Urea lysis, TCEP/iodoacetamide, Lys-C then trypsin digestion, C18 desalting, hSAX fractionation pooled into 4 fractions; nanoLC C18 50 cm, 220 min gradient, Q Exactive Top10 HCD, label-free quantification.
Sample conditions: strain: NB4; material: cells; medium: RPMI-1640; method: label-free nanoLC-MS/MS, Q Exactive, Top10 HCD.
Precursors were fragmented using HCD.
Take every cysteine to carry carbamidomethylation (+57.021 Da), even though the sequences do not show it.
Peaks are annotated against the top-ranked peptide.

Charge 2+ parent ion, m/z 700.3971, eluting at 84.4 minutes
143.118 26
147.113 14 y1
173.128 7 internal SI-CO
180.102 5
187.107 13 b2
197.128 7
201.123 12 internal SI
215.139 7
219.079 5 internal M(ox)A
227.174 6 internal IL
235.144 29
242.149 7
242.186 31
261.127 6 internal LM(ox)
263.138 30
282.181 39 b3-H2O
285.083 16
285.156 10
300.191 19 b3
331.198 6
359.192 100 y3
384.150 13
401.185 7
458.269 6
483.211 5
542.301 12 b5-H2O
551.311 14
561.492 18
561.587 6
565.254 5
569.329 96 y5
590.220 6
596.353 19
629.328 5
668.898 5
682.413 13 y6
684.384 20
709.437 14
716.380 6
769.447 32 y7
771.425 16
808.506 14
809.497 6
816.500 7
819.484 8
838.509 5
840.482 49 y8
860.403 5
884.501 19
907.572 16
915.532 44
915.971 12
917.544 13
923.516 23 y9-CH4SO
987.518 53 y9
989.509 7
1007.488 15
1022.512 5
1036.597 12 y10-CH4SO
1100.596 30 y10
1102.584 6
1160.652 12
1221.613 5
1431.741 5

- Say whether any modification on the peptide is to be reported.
  Yes. To report: oxidation on M5.

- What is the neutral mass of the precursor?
  Applying (m/z − 1.00728) × 2 yields 1398.780 Da.

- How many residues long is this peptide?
  It contains 13 residues.

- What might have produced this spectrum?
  {"VSILM(ox)ASIPLPDK": "99%"}

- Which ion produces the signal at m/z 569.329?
  m/z 569.329 corresponds to y5, i.e. the last 5 residues (PLPDK), charge 1+.

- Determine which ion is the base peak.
  You are looking at y3 at m/z 359.192, which corresponds to the last 3 residues (PDK), charge 1+.